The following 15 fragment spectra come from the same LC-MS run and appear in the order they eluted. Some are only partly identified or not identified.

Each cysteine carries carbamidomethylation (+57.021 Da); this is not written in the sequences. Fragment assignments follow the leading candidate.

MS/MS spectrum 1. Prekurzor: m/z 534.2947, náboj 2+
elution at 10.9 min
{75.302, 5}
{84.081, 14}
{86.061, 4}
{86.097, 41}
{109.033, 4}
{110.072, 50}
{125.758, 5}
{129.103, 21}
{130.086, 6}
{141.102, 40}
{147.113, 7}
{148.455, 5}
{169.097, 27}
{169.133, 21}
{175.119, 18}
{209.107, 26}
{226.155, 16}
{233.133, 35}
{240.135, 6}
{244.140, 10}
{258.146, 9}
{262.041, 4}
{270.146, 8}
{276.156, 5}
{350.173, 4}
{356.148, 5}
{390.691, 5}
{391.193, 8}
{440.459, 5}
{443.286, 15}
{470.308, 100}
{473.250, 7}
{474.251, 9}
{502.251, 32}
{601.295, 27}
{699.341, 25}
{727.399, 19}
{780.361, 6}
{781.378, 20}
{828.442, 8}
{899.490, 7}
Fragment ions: 141.102 = a2 | 502.251 = y4 | 169.097 = b2 | 129.103 = y1-H2O | 727.399 = y6 | 84.081 = imm(K-NH3) | 258.146 = y2-H2O | 828.442 = y7 | 270.146 = PAT internal | 147.113 = y1 | 899.490 = y8 | 240.135 = b3 | 130.086 = y1-NH3 | 276.156 = y2 | 356.148 = PEE internal
Candidate sequences:
- APATPKPEEK (very strong)
Elemental formula: C47H78N12O16 | Calculated monoisotopic mass: 1066.5659 Da | Bond coverage: 6 of 9 | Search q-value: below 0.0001 | Species: Felis catus | Order not shown by the fragments: A1-P2, P5-K6, P7-E8

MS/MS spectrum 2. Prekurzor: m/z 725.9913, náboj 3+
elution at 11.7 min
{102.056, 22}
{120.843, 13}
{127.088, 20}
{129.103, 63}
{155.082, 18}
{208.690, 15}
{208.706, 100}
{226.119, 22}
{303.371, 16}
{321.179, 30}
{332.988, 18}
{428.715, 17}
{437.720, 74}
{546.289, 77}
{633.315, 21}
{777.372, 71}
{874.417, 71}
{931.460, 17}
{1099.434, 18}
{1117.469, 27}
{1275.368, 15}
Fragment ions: 546.289 = y5 | 437.720 = y9(2+) | 874.417 = y9 | 777.372 = y8 | 129.103 = y1-H2O | 321.179 = y3 | 1117.469 = b11 | 226.119 = PQ internal | 102.056 = imm(E) | 633.315 = y6 | 127.088 = GP-CO internal | 155.082 = GP internal | 1099.434 = b11-H2O | 428.715 = y9-H2O(2+) | 931.460 = y10
Candidate sequences:
- KAEGETEEEGGAGGPGSSPQSSK (strong)
Elemental formula: C86H138N26O40 | Calculated monoisotopic mass: 2174.9564 Da | Bond coverage: 7 of 22 | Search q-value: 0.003 | Species: Felis catus | Order not shown by the fragments: K1-G11, A12-G13, G16-S17, P19-Q20, S21-K23

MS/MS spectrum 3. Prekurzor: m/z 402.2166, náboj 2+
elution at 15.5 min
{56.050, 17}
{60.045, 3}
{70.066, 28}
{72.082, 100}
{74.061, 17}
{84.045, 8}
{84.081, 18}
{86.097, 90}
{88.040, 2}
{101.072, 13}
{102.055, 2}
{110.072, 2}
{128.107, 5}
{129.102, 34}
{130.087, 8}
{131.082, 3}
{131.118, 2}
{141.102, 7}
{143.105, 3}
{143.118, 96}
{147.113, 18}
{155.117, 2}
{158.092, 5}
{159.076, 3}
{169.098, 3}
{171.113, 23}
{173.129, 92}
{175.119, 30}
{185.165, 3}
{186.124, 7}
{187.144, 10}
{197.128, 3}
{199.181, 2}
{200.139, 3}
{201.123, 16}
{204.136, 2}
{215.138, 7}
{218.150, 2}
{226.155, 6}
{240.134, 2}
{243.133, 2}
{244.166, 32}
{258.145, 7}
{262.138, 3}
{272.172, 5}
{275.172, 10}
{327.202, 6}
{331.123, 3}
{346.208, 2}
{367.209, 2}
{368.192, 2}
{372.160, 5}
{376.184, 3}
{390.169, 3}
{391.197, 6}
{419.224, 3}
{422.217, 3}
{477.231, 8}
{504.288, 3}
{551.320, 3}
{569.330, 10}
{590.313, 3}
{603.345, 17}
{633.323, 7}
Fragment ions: 72.082 = imm(V) | 143.118 = a2 | 86.097 = imm(L/I) | 129.102 = y1-H2O | 244.166 = y2 | 70.066 = imm(P) | 171.113 = b2 | 84.081 = imm(K-NH3) | 147.113 = y1 | 569.330 = y5-CH4SO | 84.045 = imm(E-H2O) | 130.087 = y1-NH3 | 215.138 = EI-CO internal | 633.323 = y5 | 391.197 = y3 | 327.202 = y3-CH4SO | 226.155 = y2-H2O | 372.160 = EIM[Oxidation]-H2O internal | 390.169 = EIM[Oxidation] internal | 504.288 = y4 | 102.055 = imm(E) | 243.133 = EI internal
Candidate sequences:
- AVEIM[Oxidation]PK (very strong)
Elemental formula: C35H62N8O11S | Calculated monoisotopic mass: 802.4259 Da | Bond coverage: 5 of 6 | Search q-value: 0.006 | Species: Felis catus | Order not shown by the fragments: A1-V2

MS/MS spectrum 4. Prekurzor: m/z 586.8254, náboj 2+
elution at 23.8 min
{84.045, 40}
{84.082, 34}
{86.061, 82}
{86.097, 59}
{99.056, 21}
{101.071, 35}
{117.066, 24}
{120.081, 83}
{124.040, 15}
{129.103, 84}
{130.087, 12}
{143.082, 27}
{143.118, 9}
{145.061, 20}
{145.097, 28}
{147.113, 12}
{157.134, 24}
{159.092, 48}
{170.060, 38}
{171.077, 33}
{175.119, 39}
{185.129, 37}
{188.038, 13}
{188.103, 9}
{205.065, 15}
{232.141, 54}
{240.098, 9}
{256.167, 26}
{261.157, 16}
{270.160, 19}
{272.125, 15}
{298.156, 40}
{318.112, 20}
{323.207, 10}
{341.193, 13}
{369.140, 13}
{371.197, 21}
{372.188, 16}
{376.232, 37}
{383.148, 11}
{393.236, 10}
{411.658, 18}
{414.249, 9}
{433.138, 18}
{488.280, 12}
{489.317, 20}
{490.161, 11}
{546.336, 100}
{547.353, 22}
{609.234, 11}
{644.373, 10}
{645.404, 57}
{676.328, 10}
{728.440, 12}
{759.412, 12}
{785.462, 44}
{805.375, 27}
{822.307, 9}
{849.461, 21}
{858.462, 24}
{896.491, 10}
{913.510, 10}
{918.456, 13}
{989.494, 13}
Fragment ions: 129.103 = y1-H2O | 159.092 = imm(W) | 84.045 = imm(Q-NH3) | 298.156 = b2-NH3 | 101.071 = imm(Q) | 84.082 = imm(K-NH3) | 858.462 = y8 | 371.197 = y7-H2O(2+) | 261.157 = y2 | 372.188 = y3-NH3 | 147.113 = y1 | 759.412 = y7 | 130.087 = y1-NH3 | 488.280 = y4 | 644.373 = y6 | 414.249 = b3
Candidate sequences:
- WKVDGVVQNK (strong)
Elemental formula: C53H85N15O15 | Calculated monoisotopic mass: 1171.6350 Da | Bond coverage: 6 of 9 | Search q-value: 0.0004 | Order not shown by the fragments: W1-K2, G5-V6, V7-Q8
Probably co-isolated: LAAIEESGVER, 2+, precursor 587.32. Ions: 175.119 = y1 | 185.129 = b2 | 256.167 = b3 | 676.328 = y6 | 805.375 = y7 | 918.456 = y8 | 989.494 = y9

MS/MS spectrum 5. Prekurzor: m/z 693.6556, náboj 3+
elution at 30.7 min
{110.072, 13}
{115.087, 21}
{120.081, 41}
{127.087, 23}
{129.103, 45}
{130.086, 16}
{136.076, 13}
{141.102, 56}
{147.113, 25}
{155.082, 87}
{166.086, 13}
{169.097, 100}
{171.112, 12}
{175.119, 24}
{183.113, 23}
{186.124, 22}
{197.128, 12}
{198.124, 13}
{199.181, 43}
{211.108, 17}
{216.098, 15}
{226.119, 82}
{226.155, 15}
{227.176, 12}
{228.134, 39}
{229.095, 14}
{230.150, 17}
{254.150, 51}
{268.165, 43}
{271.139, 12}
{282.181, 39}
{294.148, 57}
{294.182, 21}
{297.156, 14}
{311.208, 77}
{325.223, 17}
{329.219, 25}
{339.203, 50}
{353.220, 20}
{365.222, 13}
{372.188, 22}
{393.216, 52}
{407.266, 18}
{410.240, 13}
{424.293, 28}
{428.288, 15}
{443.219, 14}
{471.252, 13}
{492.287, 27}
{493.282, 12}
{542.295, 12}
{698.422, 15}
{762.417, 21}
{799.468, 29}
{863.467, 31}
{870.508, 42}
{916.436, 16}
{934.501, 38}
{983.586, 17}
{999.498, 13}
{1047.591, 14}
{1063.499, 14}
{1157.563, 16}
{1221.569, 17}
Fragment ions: 129.103 = y1-H2O | 199.181 = a2 | 120.081 = imm(F) | 147.113 = y1 | 372.188 = y3-H2O | 130.086 = y1-NH3 | 110.072 = imm(H) | 227.176 = b2
Candidate sequences:
- IINNGHSFNVEFDDSQDK (weak)
Probably co-isolated: LGPALATGNVVVM[Oxidation]K, 2+, precursor 693.40. Ions: 171.112 = b2 | 268.165 = b3 | 294.148 = y2 | 339.203 = b4 | 393.216 = y3 | 492.287 = y4 | 762.417 = y7 | 863.467 = y8 | 934.501 = y9 | 1047.591 = y10

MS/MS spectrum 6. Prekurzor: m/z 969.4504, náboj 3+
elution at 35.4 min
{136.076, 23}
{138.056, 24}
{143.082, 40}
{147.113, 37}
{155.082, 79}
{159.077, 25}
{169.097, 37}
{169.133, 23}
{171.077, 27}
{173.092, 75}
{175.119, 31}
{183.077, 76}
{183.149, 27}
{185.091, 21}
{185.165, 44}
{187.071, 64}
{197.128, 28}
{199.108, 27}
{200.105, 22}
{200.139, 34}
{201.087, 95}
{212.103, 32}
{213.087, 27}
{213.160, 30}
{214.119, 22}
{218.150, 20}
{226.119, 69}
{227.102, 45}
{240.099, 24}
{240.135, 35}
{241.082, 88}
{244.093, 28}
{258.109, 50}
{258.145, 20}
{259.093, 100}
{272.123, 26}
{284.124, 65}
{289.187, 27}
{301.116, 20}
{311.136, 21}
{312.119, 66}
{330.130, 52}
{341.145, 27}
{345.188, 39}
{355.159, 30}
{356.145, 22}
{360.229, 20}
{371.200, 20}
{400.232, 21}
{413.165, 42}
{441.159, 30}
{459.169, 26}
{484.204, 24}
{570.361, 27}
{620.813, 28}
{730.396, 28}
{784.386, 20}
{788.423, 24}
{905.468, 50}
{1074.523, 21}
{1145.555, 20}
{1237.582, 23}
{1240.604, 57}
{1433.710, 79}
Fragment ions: 201.087 = b2 | 1433.710 = y13 | 183.077 = b2-H2O | 173.092 = a2 | 312.119 = b3-H2O | 330.130 = b3 | 147.113 = y1 | 200.139 = y2-H2O | 441.159 = b4-H2O | 730.396 = y7 | 570.361 = y6 | 289.187 = y3 | 272.123 = EAA internal | 459.169 = b4 | 1237.582 = y11 | 136.076 = imm(Y) | 214.119 = AAA internal | 1074.523 = y10 | 218.150 = y2
Candidate sequences:
- EAEEIANGM[Oxidation]IEAAKPVYTQDCPLAAAK (strong)
Elemental formula: C124H200N32O44S2 | Calculated monoisotopic mass: 2905.3838 Da | Bond coverage: 11 of 26 | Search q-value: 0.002 | Species: Felis catus | Order not shown by the fragments: E1-A2, I5-K14, P15-V16, T18-D20, P22-A24

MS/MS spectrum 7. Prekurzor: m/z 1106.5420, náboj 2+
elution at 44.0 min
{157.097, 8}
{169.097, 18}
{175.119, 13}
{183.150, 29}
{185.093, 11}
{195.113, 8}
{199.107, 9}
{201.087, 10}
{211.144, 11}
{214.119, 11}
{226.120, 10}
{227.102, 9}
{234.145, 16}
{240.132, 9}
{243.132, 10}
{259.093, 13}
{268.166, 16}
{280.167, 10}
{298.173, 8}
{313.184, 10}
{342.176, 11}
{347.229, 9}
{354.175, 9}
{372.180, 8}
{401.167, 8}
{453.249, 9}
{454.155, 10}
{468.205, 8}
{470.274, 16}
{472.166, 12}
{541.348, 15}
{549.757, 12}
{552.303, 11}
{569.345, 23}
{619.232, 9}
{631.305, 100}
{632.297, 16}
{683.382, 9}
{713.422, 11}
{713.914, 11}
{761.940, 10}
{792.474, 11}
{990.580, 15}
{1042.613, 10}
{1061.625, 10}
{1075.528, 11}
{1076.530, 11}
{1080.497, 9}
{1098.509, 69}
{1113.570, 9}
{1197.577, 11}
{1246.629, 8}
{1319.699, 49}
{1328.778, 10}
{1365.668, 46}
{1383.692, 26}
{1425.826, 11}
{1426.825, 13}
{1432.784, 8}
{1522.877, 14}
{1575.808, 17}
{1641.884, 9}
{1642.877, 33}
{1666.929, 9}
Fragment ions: 631.305 = y5 | 1098.509 = y10 | 1365.668 = b14 | 1575.808 = y15 | 268.166 = PAV internal | 175.119 = y1 | 549.757 = y10(2+) | 472.166 = b5-H2O | 1197.577 = y11 | 1080.497 = y10-H2O | 619.232 = b6-H2O
Candidate sequences:
- ESGTDFPIPAVPPGTDPETER (strong)
Elemental formula: C96H146N24O36 | Calculated monoisotopic mass: 2211.0332 Da | Bond coverage: 6 of 20 | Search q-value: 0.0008 | Order not shown by the fragments: E1-F6, P7-A10, P12-G14, T15-D16, P17-E20

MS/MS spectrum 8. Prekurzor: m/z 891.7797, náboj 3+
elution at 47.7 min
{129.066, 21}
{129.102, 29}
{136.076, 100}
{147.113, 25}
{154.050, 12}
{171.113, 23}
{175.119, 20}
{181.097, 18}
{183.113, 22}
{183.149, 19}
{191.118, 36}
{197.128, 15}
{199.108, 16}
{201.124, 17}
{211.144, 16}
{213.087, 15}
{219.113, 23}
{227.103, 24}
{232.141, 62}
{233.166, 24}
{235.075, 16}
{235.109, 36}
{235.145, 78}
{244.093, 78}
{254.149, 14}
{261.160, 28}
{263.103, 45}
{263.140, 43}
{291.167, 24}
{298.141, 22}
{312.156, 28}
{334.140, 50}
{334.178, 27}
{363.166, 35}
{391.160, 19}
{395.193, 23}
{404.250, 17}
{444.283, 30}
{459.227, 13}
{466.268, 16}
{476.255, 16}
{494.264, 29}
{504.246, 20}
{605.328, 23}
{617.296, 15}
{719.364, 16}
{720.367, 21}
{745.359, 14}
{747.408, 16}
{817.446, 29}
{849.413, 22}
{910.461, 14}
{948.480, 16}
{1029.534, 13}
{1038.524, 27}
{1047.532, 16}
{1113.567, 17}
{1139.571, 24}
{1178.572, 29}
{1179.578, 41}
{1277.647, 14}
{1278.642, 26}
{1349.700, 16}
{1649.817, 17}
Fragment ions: 136.076 = imm(Y) | 235.145 = a2 | 232.141 = y2 | 263.140 = b2 | 1179.578 = b11-H2O 13C | 1178.572 = b11-H2O | 1038.524 = y10 | 334.178 = b3 | 1139.571 = y11 | 175.119 = y1 | 1649.817 = y16 | 1349.700 = y13 | 747.408 = y7 | 1047.532 = y20(2+) | 910.461 = y8
Candidate sequences:
- YVAVM[Oxidation]PPHIGDQPLTGAYSVTLDGR (strong)
Elemental formula: C119H185N31O37S | Calculated monoisotopic mass: 2672.3268 Da | Bond coverage: 11 of 24 | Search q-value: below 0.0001 | Species: Felis catus | Order not shown by the fragments: Y1-V2, V4-M5, P6-I9, G10-Q12, P13-L14, G16-A17, S19-D23
Probably co-isolated: GADFLVTEVENGGSLGSK, 2+, precursor 890.44. Ions: 129.066 = b2 | 147.113 = y1 | 244.093 = b3 | 291.167 = y3 | 391.160 = b4 | 404.250 = y4 | 504.246 = b5 | 605.328 = y7

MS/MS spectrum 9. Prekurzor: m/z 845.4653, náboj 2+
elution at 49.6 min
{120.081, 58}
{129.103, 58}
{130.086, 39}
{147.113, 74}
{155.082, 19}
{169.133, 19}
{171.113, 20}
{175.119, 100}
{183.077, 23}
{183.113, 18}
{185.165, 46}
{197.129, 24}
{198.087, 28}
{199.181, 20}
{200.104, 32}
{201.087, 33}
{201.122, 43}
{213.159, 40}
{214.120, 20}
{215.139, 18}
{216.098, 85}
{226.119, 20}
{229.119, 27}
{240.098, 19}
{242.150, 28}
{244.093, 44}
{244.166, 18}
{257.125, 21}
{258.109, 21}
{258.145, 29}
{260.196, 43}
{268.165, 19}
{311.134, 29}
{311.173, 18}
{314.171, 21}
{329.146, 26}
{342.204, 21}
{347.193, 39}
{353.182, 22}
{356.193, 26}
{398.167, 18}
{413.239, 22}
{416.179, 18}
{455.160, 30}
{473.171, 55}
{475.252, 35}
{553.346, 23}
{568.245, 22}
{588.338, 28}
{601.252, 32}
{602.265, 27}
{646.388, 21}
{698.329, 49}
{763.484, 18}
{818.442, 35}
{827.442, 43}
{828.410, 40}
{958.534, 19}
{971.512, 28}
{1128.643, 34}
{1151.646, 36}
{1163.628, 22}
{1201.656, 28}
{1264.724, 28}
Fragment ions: 175.119 = y1 | 1151.646 = y11 | 1264.724 = y12 | 553.346 = y5 | 214.120 = a3 | 763.484 = y7
Candidate sequences:
- SGPLALSAETPLPPALR (moderate)

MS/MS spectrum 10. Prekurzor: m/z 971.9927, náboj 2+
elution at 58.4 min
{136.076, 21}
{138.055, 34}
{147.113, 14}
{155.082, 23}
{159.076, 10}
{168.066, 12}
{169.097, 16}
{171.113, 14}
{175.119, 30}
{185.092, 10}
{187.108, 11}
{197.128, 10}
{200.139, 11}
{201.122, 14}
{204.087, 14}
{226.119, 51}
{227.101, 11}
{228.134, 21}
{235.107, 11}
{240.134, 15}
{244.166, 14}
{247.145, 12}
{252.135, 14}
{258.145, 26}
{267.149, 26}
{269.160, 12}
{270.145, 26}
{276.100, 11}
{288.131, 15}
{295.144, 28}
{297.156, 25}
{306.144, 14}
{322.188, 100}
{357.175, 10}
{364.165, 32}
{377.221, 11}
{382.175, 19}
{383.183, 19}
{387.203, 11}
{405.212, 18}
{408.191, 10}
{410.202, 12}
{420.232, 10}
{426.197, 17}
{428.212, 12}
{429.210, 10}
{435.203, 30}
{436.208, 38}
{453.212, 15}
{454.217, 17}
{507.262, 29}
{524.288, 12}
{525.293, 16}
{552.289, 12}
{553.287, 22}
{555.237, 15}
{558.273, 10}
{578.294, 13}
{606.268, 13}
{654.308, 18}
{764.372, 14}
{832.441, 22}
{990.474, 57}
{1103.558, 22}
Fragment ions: 990.474 = y8 | 507.262 = y4 | 1103.558 = y9 | 169.097 = b2-H2O | 147.113 = y1 | 764.372 = y6 | 578.294 = y5 | 552.289 = y9(2+) | 187.108 = b2 | 420.232 = y3
Candidate sequences:
- VSPGAAEEVLPEWASCLK (strong)
Elemental formula: C86H135N21O28S | Calculated monoisotopic mass: 1941.9506 Da | Bond coverage: 8 of 17 | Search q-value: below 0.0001 | Species: Felis catus | Order not shown by the fragments: V1-S2, P3-V9, P11-E12, C16-L17

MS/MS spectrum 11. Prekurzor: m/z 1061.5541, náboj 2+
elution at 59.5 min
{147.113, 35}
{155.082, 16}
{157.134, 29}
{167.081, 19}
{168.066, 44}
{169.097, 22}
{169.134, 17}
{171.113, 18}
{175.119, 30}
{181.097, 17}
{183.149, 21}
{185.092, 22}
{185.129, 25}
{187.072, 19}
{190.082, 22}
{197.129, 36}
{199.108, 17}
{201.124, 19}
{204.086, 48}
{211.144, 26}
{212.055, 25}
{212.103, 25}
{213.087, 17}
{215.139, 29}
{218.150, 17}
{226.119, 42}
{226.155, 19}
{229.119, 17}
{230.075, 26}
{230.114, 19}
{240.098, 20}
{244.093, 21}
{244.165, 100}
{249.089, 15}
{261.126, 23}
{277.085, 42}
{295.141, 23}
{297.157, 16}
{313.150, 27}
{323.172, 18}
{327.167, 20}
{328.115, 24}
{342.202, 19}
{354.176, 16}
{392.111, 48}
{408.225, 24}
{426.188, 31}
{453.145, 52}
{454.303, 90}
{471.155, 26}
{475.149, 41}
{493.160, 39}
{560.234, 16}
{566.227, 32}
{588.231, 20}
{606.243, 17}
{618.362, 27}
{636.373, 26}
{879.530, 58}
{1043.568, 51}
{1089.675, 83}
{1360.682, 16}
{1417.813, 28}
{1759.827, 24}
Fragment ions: 244.165 = y2 | 454.303 = y4 | 1089.675 = y10 | 879.530 = y8 | 392.111 = b3 | 277.085 = b2 | 475.149 = b4-H2O | 493.160 = b4 | 147.113 = y1 | 1417.813 = y13 | 313.150 = PNT internal | 636.373 = PLPNTL internal | 328.115 = b3-CH4SO | 295.141 = PNT-H2O internal | 588.231 = b5-H2O | 226.155 = y2-H2O | 606.243 = b5 | 213.087 = b2-CH4SO | 249.089 = a2
Candidate sequences:
- M[Oxidation]EDTLVNDVPLPNTLPLPK (very strong)
Elemental formula: C94H156N22O31S | Calculated monoisotopic mass: 2121.1028 Da | Bond coverage: 10 of 18 | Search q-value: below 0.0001 | Species: Felis catus | Order not shown by the fragments: M1-E2, N7-V9, P10-L11, P12-L15, P16-L17

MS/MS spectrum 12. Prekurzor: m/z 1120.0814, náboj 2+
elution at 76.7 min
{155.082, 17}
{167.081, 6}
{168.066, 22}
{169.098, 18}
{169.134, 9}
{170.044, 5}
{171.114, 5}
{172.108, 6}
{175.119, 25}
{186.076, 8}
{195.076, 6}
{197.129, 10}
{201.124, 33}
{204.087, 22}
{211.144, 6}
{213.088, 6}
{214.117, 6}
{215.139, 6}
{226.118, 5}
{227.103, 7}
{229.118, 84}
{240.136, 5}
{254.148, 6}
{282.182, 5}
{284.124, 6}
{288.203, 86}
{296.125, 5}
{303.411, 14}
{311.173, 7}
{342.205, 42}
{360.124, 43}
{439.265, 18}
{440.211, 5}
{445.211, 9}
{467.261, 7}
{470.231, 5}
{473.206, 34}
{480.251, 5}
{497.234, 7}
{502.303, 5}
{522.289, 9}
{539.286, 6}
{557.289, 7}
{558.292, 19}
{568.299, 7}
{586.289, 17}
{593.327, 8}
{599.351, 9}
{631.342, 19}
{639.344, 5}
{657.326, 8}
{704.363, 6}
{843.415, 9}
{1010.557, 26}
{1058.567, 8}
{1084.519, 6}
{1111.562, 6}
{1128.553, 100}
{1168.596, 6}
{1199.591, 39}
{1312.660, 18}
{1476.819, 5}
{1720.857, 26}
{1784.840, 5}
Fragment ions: 1128.553 = y10 | 288.203 = y2 | 229.118 = b2 | 360.124 = PDM[Oxidation] internal | 342.205 = b3 | 1199.591 = y11 | 473.206 = LPDM[Oxidation] internal | 201.124 = a2 | 175.119 = y1 | 631.342 = y5 | 169.098 = AP internal | 586.289 = PDM[Oxidation]LL internal | 843.415 = y7 | 657.326 = PDM[Oxidation]LLA internal | 213.088 = PD internal | 1111.562 = p-NH3(2+) | 211.144 = LP internal | 502.303 = y4 | 282.182 = LAP internal
Candidate sequences:
- DLLLPDM[Oxidation]LLAPSTPDEVDLR (very strong)
Elemental formula: C98H163N23O34S | Calculated monoisotopic mass: 2238.1454 Da | Bond coverage: 9 of 19 | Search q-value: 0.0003 | Species: Felis catus | Order not shown by the fragments: D1-L2, L4-L9, P11-T13, P14-D15, V17-D18

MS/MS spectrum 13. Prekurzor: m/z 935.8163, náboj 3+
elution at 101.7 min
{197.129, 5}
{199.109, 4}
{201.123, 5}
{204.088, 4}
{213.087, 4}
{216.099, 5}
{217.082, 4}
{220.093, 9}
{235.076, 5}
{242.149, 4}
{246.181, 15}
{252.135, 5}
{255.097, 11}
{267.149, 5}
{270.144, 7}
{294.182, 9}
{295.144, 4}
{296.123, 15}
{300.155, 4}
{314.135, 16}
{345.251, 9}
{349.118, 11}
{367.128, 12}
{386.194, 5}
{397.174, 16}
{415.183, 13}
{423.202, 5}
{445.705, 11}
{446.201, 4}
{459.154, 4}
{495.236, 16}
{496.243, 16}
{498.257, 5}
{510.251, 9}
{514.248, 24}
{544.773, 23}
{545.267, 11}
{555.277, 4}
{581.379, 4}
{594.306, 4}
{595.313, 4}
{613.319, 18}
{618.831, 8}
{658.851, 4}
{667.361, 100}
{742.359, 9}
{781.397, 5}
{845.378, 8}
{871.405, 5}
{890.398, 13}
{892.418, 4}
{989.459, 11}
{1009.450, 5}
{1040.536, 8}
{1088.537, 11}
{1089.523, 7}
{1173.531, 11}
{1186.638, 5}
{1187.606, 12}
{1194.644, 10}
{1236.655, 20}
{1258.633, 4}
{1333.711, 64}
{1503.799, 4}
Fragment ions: 667.361 = y12(2+) | 1333.711 = y12 | 514.248 = PSETV internal | 1236.655 = y11 | 613.319 = PSETVV internal | 314.135 = PSE internal | 296.123 = PSE-H2O internal | 246.181 = y2 | 415.183 = PSET internal | 345.251 = y3 | 510.251 = PPVTD internal | 294.182 = PPV internal | 1040.536 = y9 | 618.831 = y11(2+) | 216.099 = SAG internal | 781.397 = b8-H2O | 1503.799 = y14 | 658.851 = y12-NH3(2+) | 242.149 = AGL internal | 581.379 = y5
Candidate sequences:
- SVPSETVVEESSAGLPPVTDENHVVVK (strong)
Elemental formula: C121H197N31O45 | Calculated monoisotopic mass: 2804.4080 Da | Bond coverage: 7 of 26 | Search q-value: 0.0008 | Species: Felis catus | Order not shown by the fragments: S1-A13, G14-L15, P17-V18, T19-N22, H23-V24, V26-K27

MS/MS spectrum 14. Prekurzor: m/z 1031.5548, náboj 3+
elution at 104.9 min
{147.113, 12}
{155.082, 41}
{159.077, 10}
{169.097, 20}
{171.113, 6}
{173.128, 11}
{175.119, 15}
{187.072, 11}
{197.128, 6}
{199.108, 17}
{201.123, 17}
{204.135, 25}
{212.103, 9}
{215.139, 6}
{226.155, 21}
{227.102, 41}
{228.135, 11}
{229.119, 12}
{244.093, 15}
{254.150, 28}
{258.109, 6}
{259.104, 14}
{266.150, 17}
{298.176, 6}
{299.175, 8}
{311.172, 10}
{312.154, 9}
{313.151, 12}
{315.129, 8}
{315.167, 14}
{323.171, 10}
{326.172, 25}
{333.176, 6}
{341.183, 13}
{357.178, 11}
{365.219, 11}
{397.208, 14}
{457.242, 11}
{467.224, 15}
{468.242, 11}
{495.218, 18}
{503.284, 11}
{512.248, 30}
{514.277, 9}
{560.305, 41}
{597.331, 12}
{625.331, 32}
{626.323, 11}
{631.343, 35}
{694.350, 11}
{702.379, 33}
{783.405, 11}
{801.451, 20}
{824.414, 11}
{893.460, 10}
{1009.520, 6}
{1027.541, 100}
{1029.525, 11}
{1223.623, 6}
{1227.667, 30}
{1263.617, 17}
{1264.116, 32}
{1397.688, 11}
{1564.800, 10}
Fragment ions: 1027.541 = y11 | 560.305 = y6 | 631.343 = y7 | 702.379 = y8 | 1227.667 = y13 | 512.248 = PGVSGN internal | 254.150 = PGV internal | 326.172 = PEV internal | 204.135 = y2 | 801.451 = y9 | 244.093 = b3 | 467.224 = b6-H2O | 397.208 = PEVA internal | 315.167 = y3-H2O | 259.104 = SGN internal | 341.183 = PGVS internal | 147.113 = y1 | 468.242 = PEVAA internal | 187.072 = b2 | 457.242 = y10-NH3(2+) | 228.135 = GAV internal | 503.284 = y5 | 357.178 = AGID internal | 159.077 = a2 | 514.277 = y11(2+) | 315.129 = b4 | 333.176 = y3 | 298.176 = SLP internal | 1223.623 = b14-H2O | 1009.520 = y11-H2O | 258.109 = EGA internal
Candidate sequences:
- GEGAGIDVTGAVTLPGVSGNISLPEVAAGGLEGK (strong)
Elemental formula: C133H222N36O48 | Calculated monoisotopic mass: 3091.6037 Da | Bond coverage: 13 of 33 | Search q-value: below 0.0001 | Species: Felis catus | Order not shown by the fragments: G1-E2, G5-I21, S22-L23, P24-E25, G30-L31

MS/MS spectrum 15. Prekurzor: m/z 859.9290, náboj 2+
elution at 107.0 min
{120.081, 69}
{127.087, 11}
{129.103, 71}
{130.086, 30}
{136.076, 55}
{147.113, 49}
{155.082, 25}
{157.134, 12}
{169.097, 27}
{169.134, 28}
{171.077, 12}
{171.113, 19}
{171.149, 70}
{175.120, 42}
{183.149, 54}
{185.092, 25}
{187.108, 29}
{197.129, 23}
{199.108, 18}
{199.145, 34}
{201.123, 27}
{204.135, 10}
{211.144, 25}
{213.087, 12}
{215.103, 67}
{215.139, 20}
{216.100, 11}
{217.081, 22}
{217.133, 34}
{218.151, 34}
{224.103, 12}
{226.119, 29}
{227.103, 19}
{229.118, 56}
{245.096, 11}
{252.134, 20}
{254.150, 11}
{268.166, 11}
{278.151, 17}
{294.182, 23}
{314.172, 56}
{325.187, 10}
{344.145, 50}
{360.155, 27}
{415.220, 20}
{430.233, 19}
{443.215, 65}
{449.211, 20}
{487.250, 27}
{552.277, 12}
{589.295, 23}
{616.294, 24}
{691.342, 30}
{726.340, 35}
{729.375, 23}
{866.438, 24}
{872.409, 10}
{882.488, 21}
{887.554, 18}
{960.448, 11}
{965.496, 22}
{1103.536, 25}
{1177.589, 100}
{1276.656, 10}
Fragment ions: 1177.589 = y11 | 129.103 = y1-H2O | 215.103 = b2 | 443.215 = b4 | 314.172 = b3 | 344.145 = DVE internal | 147.113 = y1 | 218.151 = y2 | 691.342 = PDVHIE internal | 130.086 = y1-NH3 | 187.108 = a2 | 487.250 = y5 | 201.123 = y2-NH3 | 866.438 = y8 | 616.294 = y6 | 589.295 = y11(2+) | 729.375 = y7 | 965.496 = y9 | 415.220 = a4 | 449.211 = PDVH internal | 430.233 = y4 | 1276.656 = y12
Candidate sequences:
- VDVEVPDVHIEGPDAK (very strong)
Elemental formula: C75H119N19O27 | Calculated monoisotopic mass: 1717.8523 Da | Bond coverage: 12 of 15 | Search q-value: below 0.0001 | Species: Felis catus | Order not shown by the fragments: V1-D2, P6-D7, P13-D14

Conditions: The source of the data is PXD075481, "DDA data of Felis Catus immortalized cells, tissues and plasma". The biological material was derived from Felis catus. Recorded for this sample: material: brain tissue; health: healthy. Enzyme: trypsin. Acquisition: HCD on Q Exactive HF.